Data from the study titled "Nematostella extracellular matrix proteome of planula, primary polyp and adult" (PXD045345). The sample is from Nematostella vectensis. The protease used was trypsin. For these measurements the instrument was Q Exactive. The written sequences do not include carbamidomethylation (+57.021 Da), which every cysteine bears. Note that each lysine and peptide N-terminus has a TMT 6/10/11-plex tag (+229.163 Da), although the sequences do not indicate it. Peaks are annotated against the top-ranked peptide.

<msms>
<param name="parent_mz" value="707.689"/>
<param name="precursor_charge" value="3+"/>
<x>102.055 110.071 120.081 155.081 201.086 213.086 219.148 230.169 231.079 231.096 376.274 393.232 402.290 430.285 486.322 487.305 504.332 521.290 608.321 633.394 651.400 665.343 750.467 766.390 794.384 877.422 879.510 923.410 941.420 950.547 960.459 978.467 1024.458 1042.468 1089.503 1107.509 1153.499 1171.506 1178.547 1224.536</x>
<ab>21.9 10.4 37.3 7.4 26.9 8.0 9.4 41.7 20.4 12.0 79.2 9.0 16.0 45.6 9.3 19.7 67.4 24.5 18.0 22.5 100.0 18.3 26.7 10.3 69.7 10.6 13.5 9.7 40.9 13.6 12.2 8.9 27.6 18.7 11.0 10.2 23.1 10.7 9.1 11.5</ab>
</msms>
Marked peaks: 376.274 -> y1, 504.332 -> y2, 651.400 -> y3, 750.467 -> y4, 879.510 -> y5, 950.547 -> y6, 393.232 -> b1, 521.290 -> b2, 608.321 -> b3, 665.343 -> b4, 794.384 -> b5, 941.420 -> b6, 1042.468 -> b7, 1171.506 -> b8, 486.322 -> y2-H2O, 487.305 -> y2-NH3, 633.394 -> y3-H2O, 877.422 -> b6-CH4SO, 923.410 -> b6-H2O, 978.467 -> b7-CH4SO, 1024.458 -> b7-H2O, 1107.509 -> b8-CH4SO, 1153.499 -> b8-H2O, 1178.547 -> b9-CH4SO, 1224.536 -> b9-H2O, 766.390 -> a5, 201.086 -> int. EA, 213.086 -> int. TE-H2O, 231.096 -> int. TE, 102.055 -> E immonium, 120.081 -> F immonium, 230.169 -> tag ion
Ranked matches: {"YQSGEM[+15.9949]TEAEVFQK": "99%"}
Calculated monoisotopic mass: 2120.0502 Da; Cleavages seen: 13 of 13; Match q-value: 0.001; Observed mass: 2120.045 Da; Order not shown by the fragments: none